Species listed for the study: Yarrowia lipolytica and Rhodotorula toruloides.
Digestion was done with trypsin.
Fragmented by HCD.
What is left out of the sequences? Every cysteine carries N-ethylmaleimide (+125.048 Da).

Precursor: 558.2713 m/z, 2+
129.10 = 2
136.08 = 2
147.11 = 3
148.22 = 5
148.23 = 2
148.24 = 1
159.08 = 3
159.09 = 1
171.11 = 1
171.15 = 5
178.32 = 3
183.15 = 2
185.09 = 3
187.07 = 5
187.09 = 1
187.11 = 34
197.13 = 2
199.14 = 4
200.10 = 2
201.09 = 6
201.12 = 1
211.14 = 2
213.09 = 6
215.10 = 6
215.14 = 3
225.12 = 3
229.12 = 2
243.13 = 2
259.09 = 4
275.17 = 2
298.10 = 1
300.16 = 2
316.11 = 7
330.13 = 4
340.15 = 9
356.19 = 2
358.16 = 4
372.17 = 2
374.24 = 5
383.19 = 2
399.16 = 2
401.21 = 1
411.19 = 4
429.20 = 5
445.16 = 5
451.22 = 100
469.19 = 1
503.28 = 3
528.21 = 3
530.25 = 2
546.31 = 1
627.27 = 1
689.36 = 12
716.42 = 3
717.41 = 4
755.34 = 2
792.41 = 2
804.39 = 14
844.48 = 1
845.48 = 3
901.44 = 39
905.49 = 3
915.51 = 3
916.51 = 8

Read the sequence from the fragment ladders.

The neutral mass of the precursor (m/z 558.2713, 2+) is 1114.528 Da.

y ladder, starting at 19.018 for water plus a proton, read from the C-terminus:
y1 147.11: +128.09 = K
y(n) 275.17: +128.06 = a gap that may be Q, or A + G (this step gives no order)
y(n) 374.24: +99.07 = V
y(n) 503.28: +129.04 = E
y(n) 689.36: +186.08 = W
y(n) 804.39: +115.03 = D
y(n) 901.44: +97.05 = P
What remains between the final y ion and the whole peptide (MH+)? 214.10 = a gap that may be D + V (this step gives no order)

From these steps alone: {214.10}PDWEV{128.06}K.

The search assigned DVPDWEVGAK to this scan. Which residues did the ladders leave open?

- DV: calculated 214.095, observed 214.10
- GA: calculated 128.059, observed 128.06
Calculated mass 1114.529 Da; observed 1114.528 Da.

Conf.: 99%
Ions assigned:
y8^2+: 451.22
y8: 901.44
a2: 187.11
y7: 804.39
y6: 689.36
internal PD: 213.09
b2: 215.10
y4: 374.24
internal PDWE: 528.21
y1: 147.11
y5: 503.28
internal PD-CO: 185.09
y3: 275.17
internal EV: 229.12
y1-H2O: 129.10
internal VP: 197.13
Imm-W: 159.09
y2-NH3: 201.12